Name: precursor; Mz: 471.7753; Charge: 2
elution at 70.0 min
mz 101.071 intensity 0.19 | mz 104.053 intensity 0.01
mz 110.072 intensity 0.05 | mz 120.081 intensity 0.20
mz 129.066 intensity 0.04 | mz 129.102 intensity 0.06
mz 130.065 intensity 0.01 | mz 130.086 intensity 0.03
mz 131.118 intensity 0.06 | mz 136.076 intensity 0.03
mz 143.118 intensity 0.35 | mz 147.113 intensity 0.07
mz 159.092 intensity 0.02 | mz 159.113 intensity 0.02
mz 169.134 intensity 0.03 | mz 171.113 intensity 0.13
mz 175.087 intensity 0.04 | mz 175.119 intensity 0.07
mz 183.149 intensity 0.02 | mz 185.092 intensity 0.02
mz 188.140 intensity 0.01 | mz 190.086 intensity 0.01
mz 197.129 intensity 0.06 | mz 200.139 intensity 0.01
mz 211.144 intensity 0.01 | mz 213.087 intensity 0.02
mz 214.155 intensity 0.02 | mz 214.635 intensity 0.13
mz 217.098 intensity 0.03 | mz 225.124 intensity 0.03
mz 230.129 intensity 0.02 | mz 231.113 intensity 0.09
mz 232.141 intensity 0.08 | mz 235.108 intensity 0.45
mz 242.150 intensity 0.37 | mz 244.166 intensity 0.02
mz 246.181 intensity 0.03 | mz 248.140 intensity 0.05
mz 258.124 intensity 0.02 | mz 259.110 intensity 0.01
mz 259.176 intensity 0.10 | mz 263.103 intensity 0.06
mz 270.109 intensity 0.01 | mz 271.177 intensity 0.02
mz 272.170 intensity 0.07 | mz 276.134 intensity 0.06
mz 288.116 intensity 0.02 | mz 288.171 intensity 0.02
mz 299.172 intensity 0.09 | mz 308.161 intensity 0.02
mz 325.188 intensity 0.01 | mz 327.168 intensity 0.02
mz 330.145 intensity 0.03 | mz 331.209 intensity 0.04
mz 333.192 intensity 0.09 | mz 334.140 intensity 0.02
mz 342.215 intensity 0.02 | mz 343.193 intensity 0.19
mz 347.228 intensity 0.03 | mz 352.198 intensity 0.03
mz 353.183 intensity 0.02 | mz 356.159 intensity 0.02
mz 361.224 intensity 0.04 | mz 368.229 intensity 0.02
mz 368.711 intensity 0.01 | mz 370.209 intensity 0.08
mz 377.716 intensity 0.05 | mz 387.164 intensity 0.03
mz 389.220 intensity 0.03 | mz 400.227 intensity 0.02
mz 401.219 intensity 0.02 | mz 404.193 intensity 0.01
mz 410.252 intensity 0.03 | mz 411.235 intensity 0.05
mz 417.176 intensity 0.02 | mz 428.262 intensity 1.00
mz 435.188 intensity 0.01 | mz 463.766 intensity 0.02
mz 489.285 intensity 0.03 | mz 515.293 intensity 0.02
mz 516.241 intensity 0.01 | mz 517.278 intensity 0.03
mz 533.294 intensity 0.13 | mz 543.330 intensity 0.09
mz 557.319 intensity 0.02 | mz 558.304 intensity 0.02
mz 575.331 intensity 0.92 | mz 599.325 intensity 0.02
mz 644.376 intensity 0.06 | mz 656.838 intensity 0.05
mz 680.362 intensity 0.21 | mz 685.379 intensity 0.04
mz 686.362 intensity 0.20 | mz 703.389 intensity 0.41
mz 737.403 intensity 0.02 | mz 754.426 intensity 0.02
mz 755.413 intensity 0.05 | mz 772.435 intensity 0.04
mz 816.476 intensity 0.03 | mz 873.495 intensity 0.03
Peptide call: GLQTPIWK
How sure: high, 99%
Monoisotopic mass: 941.5335 Da | Mass error: +2.8 ppm | Explained intensity: 18% | Bond coverage: 5 of 7 | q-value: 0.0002 | From protein: Fucose mutarotase (Fuom, Q8R2K1) | Protein positions: 89-96 | Species: Mus musculus | Measured neutral mass: 941.536 Da
Fragment assignments: y1 = 147.113, y2 = 333.192, y4 = 543.330, y4²⁺ = 272.170, y5 = 644.376, y6 = 772.435, b2 = 171.113, b3 = 299.172, y1-H2O = 129.102, y1-NH3 = 130.086, y6-H2O = 754.426, y6-NH3 = 755.413, y6-H2O²⁺ = 377.716, a2 = 143.118, a3 = 271.177, imm Q = 101.071, imm W = 159.092

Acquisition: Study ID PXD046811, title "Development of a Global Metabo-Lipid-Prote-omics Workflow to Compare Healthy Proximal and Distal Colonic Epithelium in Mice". Material from Mus musculus was analysed. Sample conditions: genotype: wild type; health: healthy. Cleavage enzyme: trypsin. Note that the data were acquired on Q Exactive HF-X with HCD fragmentation.